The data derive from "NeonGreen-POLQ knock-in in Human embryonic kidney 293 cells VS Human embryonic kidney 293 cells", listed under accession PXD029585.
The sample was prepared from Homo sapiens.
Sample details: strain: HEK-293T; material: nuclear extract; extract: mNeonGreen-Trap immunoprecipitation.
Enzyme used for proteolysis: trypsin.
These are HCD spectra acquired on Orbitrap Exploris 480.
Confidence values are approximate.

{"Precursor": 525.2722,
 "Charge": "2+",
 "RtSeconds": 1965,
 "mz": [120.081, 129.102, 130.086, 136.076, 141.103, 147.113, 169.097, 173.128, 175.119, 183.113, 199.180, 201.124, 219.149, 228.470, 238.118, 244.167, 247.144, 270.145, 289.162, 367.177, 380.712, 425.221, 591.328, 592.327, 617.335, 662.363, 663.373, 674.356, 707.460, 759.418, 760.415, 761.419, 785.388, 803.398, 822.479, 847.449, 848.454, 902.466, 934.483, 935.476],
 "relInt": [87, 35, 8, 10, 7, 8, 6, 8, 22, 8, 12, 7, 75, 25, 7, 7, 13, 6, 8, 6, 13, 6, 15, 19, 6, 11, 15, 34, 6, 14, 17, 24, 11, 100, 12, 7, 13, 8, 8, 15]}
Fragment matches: 175.119 -> y1+ | 289.162 -> y2+ | 617.335 -> y5+ | 674.356 -> y6+ | 803.398 -> y7+ | 902.466 -> y8+ | 247.144 -> b2+ | 785.388 -> y7-H2O+ | 219.149 -> a2+ | 120.081 -> immonium F
Hits:
* FVEGTNINR	firm, 99%
Chemical formula: C45H72N14O15
Calculated monoisotopic mass: 1048.5302 Da
Precursor mass error: -0.3 ppm
Matched intensity: 51%
Source protein: Kinesin-like protein KIF18A (KIF18A, Q8NI77)
Observed mass: 1048.530 Da
Order taken from the database: T5-I7